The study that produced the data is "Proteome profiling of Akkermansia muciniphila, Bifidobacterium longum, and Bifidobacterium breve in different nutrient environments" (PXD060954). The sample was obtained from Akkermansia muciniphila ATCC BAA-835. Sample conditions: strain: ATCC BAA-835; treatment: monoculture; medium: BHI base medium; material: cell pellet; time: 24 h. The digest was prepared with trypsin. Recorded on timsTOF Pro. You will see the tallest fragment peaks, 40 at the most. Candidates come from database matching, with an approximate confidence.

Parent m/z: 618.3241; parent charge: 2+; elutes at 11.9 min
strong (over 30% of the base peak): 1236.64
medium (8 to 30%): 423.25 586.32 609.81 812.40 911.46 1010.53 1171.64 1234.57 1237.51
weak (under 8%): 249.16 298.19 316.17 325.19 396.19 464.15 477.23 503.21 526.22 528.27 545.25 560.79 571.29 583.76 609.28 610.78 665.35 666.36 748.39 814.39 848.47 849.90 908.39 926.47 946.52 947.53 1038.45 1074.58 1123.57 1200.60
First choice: PQVVM(ox)NQLYK
Reliability: secure, 99%
Calculated monoisotopic mass: 1234.6380 Da
Precursor mass error: -3.5 ppm
Bond coverage: 6 of 9
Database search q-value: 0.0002
Taxon: Akkermansia muciniphila
Neutral mass: 1234.634 Da
Residues the ladder does not order: P1-Q2, N6-Q7, Y9-K10
Peak assignments: b3 = 325.19; y3 = 423.25; b5 = 571.29; precursor-CH4SO++ = 586.32; precursor-NH3++ = 609.81; y5 = 665.35; y6-CH4SO = 748.39; y6 = 812.40; y7 = 911.46; b8 = 926.47; y8 = 1010.53